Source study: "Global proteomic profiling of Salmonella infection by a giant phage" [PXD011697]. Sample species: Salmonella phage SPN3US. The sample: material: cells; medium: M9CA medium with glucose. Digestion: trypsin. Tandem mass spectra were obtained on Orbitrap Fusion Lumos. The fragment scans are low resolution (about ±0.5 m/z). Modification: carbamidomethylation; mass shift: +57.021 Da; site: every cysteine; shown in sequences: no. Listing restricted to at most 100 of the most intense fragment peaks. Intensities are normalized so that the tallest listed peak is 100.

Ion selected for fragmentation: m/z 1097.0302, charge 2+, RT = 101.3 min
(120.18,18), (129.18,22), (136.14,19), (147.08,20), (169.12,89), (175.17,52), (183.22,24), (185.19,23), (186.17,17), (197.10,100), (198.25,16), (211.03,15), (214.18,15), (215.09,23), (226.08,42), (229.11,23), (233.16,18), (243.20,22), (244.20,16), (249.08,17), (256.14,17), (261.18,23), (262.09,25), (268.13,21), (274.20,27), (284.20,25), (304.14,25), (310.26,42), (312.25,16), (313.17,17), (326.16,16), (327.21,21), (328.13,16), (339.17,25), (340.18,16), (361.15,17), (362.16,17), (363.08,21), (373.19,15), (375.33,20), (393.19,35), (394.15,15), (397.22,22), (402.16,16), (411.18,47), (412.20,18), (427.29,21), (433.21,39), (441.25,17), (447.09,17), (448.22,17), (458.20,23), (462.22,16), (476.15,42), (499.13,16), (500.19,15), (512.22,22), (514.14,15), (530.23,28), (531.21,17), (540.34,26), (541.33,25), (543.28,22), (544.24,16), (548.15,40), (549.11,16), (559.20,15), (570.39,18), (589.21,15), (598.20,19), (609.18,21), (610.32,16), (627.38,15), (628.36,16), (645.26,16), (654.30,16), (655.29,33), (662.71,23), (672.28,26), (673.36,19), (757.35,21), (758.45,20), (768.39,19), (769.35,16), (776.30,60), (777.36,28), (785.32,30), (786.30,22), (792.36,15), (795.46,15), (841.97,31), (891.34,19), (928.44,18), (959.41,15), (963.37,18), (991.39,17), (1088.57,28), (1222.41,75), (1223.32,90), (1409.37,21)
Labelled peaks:
m/z 120.18: imm F
m/z 136.14: imm Y
m/z 169.12: a2
m/z 175.17: y1
m/z 197.10: b2
m/z 304.14: y2
m/z 310.26: b3
m/z 393.19: b4-H2O
m/z 411.18: b4
m/z 412.20: b4 isotope
m/z 433.21: y3
m/z 530.23: y4-H2O or a5
m/z 540.34: b5-H2O
m/z 548.15: y4
m/z 549.11: y4 isotope
m/z 645.26: y5-H2O
m/z 654.30: b6-H2O
m/z 655.29: b6-NH3
m/z 672.28: b6
m/z 757.35: a7
m/z 768.39: b7-NH3
m/z 776.30: y6
m/z 777.36: y6 isotope
m/z 785.32: b7
m/z 891.34: y7
m/z 1222.41: y10
Top candidate: PVLTFNLWPYADLDDEER
ID confidence: 99%
PTMs: none; Mass error: +1.5 ppm; Matched intensity: 38%; Bonds covered: 12 of 17; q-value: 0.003; Neutral mass: 2192.046 Da